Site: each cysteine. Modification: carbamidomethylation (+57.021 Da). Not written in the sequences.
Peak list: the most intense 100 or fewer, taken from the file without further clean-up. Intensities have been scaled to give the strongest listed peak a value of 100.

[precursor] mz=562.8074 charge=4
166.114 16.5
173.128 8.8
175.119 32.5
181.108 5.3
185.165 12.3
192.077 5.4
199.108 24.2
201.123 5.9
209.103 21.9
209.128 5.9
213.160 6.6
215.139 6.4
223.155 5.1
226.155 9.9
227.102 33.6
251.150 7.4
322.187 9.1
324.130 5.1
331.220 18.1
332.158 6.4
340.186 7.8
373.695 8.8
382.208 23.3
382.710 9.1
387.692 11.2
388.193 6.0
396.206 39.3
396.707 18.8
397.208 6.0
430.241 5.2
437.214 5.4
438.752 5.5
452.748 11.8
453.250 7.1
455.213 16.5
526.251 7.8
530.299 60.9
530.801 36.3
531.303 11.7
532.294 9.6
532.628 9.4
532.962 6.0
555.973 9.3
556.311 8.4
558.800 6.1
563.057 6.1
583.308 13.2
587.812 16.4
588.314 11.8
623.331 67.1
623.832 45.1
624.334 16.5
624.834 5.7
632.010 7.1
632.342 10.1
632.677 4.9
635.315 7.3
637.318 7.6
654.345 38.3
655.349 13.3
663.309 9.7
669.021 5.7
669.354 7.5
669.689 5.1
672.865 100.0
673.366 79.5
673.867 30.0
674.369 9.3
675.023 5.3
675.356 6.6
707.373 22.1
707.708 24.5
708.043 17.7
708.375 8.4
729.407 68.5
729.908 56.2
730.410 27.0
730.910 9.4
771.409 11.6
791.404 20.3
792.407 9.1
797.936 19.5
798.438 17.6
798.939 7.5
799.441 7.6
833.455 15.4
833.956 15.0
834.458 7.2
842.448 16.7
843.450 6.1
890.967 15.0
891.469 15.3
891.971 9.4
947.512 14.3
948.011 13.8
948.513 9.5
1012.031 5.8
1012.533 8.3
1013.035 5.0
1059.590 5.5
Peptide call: KPELDAHLVADSIASQLERR - 99%
PTMs: none
Chemical formula: C96H162N30O32
Intensity explained: 94%
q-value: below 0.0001
From protein: Small ribosomal subunit protein uS3 (rpsC, B6EPT1)
Residues: 108-127
Organism: Aliivibrio salmonicida
Interpreted peaks:
m/z 166.114: y2(2+)
m/z 173.128: int. SI-28
m/z 175.119: y1
m/z 181.108: int. AH-28
m/z 185.165: int. LV-28
m/z 199.108: int. PE-28
m/z 201.123: int. SI
m/z 209.103: int. AH
m/z 209.128: b2-17
m/z 213.160: int. LV
m/z 223.155: int. HL-28
m/z 226.155: b2
m/z 227.102: int. PE
m/z 251.150: int. HL
m/z 322.187: int. AHL
m/z 324.130: int. DAH
m/z 331.220: y2
m/z 340.186: int. PEL
m/z 387.692: b7-17(2+)
m/z 388.193: b7-17(2+)+i
m/z 396.206: b7(2+)
m/z 396.707: b7(2+)+i
m/z 397.208: b7(2+)+2i
m/z 430.241: y7(2+)
m/z 437.214: int. LDAH
m/z 452.748: b8(2+)
m/z 453.250: b8(2+)+i
m/z 455.213: int. PELD
m/z 526.251: int. PELDA
m/z 530.299: y9(2+)
m/z 530.801: y9(2+)+i
m/z 531.303: y9(2+)+2i
m/z 532.294: y14(3+)
m/z 532.628: y14(3+)+i
m/z 532.962: y14(3+)+2i
m/z 555.973: y15(3+)
m/z 556.311: y15(3+)+i
m/z 583.308: b5
m/z 587.812: y10(2+)
m/z 588.314: y10(2+)+i
m/z 623.331: y11(2+)
m/z 623.832: y11(2+)+i
m/z 624.334: y11(2+)+2i
m/z 624.834: y11(2+)+3i
m/z 632.010: y17(3+)
m/z 632.342: y17(3+)+i
m/z 632.677: y17(3+)+2i
m/z 637.318: b6-17
m/z 654.345: b6
m/z 655.349: b6+i
m/z 663.309: int. PELDAH
m/z 672.865: y12(2+)
m/z 673.366: y12(2+)+i
m/z 673.867: y12(2+)+2i
m/z 674.369: y12(2+)+3i
m/z 675.023: y18(3+)
m/z 675.356: y18(3+)+i
m/z 707.373: y19(3+)
m/z 707.708: y19(3+)+i
m/z 708.043: y19(3+)+2i
m/z 708.375: y19(3+)+3i
m/z 729.407: y13(2+)
m/z 729.908: y13(2+)+i
m/z 730.410: y13(2+)+2i
m/z 730.910: y13(2+)+3i
m/z 771.409: y6-17
m/z 791.404: b7
m/z 792.407: b7+i
m/z 797.936: y14(2+)
m/z 798.438: y14(2+)+i
m/z 798.939: y14(2+)+2i
m/z 799.441: y14(2+)+3i
m/z 833.455: y15(2+)
m/z 833.956: y15(2+)+i
m/z 834.458: y15(2+)+2i
m/z 842.448: y7-17
m/z 843.450: y7-17+i
m/z 890.967: y16(2+)
m/z 891.469: y16(2+)+i
m/z 891.971: y16(2+)+2i
m/z 947.512: y17(2+)
m/z 948.011: y17(2+)+i
m/z 948.513: y17(2+)+2i
m/z 1012.031: y18(2+)
m/z 1012.533: y18(2+)+i
m/z 1013.035: y18(2+)+2i
m/z 1059.590: y9

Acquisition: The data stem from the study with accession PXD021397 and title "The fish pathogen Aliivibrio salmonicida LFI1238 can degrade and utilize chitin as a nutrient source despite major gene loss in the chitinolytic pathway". Sample source (organism): Aliivibrio salmonicida LFI1238. Recorded for this sample: strain: LFI1238; medium: minimal medium with 1% beta-chitin as sole carbon source; time: mid-exponential phase. Digestion of the proteins employed trypsin. Fragmentation by HCD; spectra measured on Q Exactive.